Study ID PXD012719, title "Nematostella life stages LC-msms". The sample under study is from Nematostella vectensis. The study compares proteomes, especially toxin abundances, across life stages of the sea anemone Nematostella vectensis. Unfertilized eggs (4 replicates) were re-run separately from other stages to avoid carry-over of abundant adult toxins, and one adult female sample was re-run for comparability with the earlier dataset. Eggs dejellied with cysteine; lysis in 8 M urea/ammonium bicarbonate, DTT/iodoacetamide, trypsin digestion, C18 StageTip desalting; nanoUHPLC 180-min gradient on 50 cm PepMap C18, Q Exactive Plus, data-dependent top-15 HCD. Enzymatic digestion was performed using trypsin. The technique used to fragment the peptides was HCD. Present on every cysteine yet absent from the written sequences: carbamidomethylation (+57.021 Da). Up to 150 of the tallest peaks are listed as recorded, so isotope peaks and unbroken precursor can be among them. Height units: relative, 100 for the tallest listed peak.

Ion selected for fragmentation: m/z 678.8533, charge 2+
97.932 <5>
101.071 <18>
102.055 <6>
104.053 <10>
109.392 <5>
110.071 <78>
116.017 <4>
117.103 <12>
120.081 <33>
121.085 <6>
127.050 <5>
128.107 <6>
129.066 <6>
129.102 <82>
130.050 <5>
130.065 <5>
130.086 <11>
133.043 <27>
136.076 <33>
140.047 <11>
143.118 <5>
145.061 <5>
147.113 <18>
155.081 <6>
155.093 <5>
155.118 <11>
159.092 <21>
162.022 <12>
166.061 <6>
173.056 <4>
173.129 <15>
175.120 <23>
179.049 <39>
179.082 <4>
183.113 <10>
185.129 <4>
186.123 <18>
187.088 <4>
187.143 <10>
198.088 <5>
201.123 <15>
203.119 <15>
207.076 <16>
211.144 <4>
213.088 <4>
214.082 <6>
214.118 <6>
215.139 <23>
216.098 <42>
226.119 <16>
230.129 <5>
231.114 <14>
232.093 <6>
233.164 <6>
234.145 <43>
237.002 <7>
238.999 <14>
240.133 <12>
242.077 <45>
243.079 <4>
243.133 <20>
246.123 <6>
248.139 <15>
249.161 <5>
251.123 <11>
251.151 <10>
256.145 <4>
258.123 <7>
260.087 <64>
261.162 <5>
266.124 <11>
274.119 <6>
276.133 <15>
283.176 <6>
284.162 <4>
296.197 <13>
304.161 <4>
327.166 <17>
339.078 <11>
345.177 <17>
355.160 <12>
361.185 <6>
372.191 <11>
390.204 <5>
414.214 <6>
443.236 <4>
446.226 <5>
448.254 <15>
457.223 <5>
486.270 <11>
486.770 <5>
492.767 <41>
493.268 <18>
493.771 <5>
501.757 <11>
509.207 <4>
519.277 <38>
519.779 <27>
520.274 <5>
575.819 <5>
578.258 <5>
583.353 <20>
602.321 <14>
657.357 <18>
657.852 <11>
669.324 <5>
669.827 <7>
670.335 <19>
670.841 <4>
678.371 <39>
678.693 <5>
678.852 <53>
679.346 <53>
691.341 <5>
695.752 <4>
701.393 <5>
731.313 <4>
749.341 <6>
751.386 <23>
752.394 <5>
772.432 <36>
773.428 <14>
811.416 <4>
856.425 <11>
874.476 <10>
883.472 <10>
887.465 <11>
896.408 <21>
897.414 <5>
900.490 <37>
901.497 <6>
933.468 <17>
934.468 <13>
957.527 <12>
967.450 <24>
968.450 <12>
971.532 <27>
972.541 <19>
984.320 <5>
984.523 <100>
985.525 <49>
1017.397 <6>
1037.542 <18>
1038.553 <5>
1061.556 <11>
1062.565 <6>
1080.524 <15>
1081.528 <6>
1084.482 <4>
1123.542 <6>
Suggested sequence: N(deam)GSLPWVRPDSK (confidence 90%)
Modified residues: deamidation on N1
Calculated monoisotopic mass: 1355.6834 Da
Precursor mass error: +6.4 ppm
Share of listed intensity explained: 30%
Bond coverage: 9 of 11
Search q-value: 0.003
Source protein: S-adenosylmethionine synthase (NEMVEDRAFT_v1g233095, A7SEP6)
Protein's organism: Nematostella vectensis
Neutral mass: 1355.692 Da
Stretches of unproven order: N1-G2, P9-D10
Peak labels:
ion	m/z
y(8)	984.523
y(1)-H2O	129.102
b(3)	260.087
precursor^2+	678.852
y(8) isotope	985.525
b(3)-H2O	242.077
y(2)	234.145
y(8)^2+	492.767
PWVRPD internal	751.386
Imm-W	159.092
precursor-NH3^2+	670.335
y(8)^2+ isotope	493.268
y(1)	147.113
y(5)	602.321
b(4)-H2O	355.160
y(1)-NH3	130.086
y(7)	887.465
a(3)	232.093
b(10)	1123.542
y(4)	446.226
y(6)	701.393
PWVRPD internal isotope	752.394
y(8)^2+ 2nd isotope	493.771
a(2)	145.061
b(2)	173.056
precursor-NH3^2+ isotope	670.841
b(3)-H2O isotope	243.079